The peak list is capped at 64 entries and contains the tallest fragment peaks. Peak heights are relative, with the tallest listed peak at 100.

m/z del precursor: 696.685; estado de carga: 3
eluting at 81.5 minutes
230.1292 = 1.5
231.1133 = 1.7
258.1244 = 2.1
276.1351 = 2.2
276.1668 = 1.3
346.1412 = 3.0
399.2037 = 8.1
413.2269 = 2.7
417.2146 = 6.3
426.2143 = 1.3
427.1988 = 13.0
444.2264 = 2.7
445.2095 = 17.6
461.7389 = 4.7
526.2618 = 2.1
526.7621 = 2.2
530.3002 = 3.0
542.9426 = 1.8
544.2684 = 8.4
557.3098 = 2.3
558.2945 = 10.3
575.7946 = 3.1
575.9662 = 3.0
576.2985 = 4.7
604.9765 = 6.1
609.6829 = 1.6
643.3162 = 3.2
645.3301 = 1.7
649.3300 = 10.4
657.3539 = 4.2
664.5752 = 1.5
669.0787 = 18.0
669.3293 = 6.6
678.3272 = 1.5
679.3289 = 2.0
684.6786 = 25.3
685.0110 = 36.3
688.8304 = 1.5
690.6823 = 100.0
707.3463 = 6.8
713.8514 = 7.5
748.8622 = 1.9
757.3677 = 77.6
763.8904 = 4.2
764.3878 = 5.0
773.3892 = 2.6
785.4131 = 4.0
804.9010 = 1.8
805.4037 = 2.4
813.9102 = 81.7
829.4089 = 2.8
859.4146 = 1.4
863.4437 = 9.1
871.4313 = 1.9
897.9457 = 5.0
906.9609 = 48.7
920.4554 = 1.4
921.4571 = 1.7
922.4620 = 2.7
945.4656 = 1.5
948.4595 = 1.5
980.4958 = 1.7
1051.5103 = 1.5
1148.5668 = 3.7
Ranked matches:
1. QFSVISEFVEHQIMHTR - confident
Mods: none
Elemental formula: C93H142N26O27S
Backbone bonds with an ion: 15 of 16
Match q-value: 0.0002
Source protein: Paternally-expressed gene 3 protein (Peg3, Q3URU2)
Location: 333-349
Stretches of unproven order: T16-R17
Peaks accounted for:
230.1292 = 1.5 <none>
231.1133 = 1.7 <none>
258.1244 = 2.1 <b2-18>
276.1351 = 2.2 <b2>
276.1668 = 1.3 <y2>
346.1412 = 3.0 <b3-17>
399.2037 = 8.1 <none>
413.2269 = 2.7 <y3>
417.2146 = 6.3 <none>
426.2143 = 1.3 <none>
427.1988 = 13.0 <none>
444.2264 = 2.7 <b4-18>
445.2095 = 17.6 <b4-17>
461.7389 = 4.7 <y7^2+>
526.2618 = 2.1 <y8^2+>
526.7621 = 2.2 <y8^2+ isotope>
530.3002 = 3.0 <none>
542.9426 = 1.8 <none>
544.2684 = 8.4 <y4>
557.3098 = 2.3 <b5-18>
558.2945 = 10.3 <b5-17>
575.7946 = 3.1 <y9^2+>
575.9662 = 3.0 <y14^3+>
576.2985 = 4.7 <y14^3+ isotope>
604.9765 = 6.1 <y15^3+>
609.6829 = 1.6 <none>
643.3162 = 3.2 <b11-18^2+>
645.3301 = 1.7 <b6-17>
649.3300 = 10.4 <y10^2+>
657.3539 = 4.2 <y5>
664.5752 = 1.5 <none>
669.0787 = 18.0 <none>
669.3293 = 6.6 <none>
678.3272 = 1.5 <none>
679.3289 = 2.0 <none>
684.6786 = 25.3 <none>
685.0110 = 36.3 <none>
688.8304 = 1.5 <none>
690.6823 = 100.0 <prec-18^3+>
707.3463 = 6.8 <b12-18^2+>
713.8514 = 7.5 <y11^2+>
748.8622 = 1.9 <none>
757.3677 = 77.6 <y12^2+>
763.8904 = 4.2 <b13-18^2+>
764.3878 = 5.0 <b13-17^2+>
773.3892 = 2.6 <b7-18>
785.4131 = 4.0 <y6>
804.9010 = 1.8 <y13-18^2+>
805.4037 = 2.4 <y13-17^2+>
813.9102 = 81.7 <y13^2+>
829.4089 = 2.8 <b14-18^2+>
859.4146 = 1.4 <none>
863.4437 = 9.1 <y14^2+>
871.4313 = 1.9 <none>
897.9457 = 5.0 <b15-18^2+>
906.9609 = 48.7 <y15^2+>
920.4554 = 1.4 <b8-18>
921.4571 = 1.7 <none>
922.4620 = 2.7 <none>
945.4656 = 1.5 <none>
948.4595 = 1.5 <b16-18^2+>
980.4958 = 1.7 <y16^2+>
1051.5103 = 1.5 <y8>
1148.5668 = 3.7 <b10-18>

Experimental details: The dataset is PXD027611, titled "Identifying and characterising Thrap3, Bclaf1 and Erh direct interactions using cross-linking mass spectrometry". Sample source (organism): Mus musculus. Digested with trypsin. Tandem mass spectra were obtained on Orbitrap Fusion Lumos by means of CID fragmentation.